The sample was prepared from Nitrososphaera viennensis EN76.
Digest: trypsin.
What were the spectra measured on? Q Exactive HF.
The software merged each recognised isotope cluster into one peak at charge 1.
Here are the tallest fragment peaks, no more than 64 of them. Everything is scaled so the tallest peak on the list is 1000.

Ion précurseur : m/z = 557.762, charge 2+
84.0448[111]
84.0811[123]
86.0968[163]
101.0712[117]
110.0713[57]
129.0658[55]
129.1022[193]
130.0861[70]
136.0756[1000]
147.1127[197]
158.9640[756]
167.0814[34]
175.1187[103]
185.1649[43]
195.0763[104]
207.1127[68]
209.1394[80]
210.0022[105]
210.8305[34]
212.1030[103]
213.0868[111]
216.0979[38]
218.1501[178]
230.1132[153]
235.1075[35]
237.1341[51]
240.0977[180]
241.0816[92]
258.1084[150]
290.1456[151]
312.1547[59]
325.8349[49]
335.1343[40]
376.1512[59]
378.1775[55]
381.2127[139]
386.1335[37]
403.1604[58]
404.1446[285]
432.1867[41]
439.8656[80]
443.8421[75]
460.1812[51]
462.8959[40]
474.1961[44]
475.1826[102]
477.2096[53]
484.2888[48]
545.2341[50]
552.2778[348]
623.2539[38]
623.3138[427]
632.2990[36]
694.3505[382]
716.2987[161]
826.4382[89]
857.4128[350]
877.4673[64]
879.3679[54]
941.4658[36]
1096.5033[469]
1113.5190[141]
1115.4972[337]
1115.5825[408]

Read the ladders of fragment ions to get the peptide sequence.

The precursor sits at m/z 557.762 with charge 2+, so the neutral mass is 1113.509 Da.

y series, C-terminal end first, starting from the mass of water plus a proton (19.018):
y1 147.1127: +128.0949 = K
y2 218.1501: +71.0374 = A
y3 381.2127: +163.0626 = Y
y5 552.2778: +171.0651 = a gap consistent with G + N
y6 623.3138: +71.0360 = A
y7 694.3505: +71.0367 = A
y8 857.4128: +163.0623 = Y
Intact peptide (MH+) less the final y ion: 257.10 = a gap consistent with A + W, or E + Q

Sequence with mass gaps: [257.10]YAA[171.0651]YAK.

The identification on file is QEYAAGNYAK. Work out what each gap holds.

QE weighs 257.101, for the gap of 257.10.
GN weighs 171.064, for the gap of 171.0651.
Peptide mass: 1113.509 Da (calculated).

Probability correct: 99%
Peak labels: 136.08 is imm(Y), 623.31 is y6, 694.35 is y7, 857.41 is y8, 552.28 is y5, 404.14 is b3-NH3, 147.11 is y1, 129.10 is y1-H2O, 240.10 is b2-H2O, 218.15 is y2, 716.30 is b7-H2O, 230.11 is a2, 258.11 is b2, 381.21 is y3, 84.08 is imm(K-NH3), 101.07 is a1, 84.04 is imm(E-H2O), 475.18 is b4-NH3, 241.08 is b2-NH3, 130.09 is y1-NH3, 207.11 is int YA-CO, 403.16 is b3-H2O, 129.07 is int AG, 879.37 is b8-H2O, 545.23 is b5-H2O, 474.20 is b4-H2O, 335.13 is int GNY, 235.11 is int YA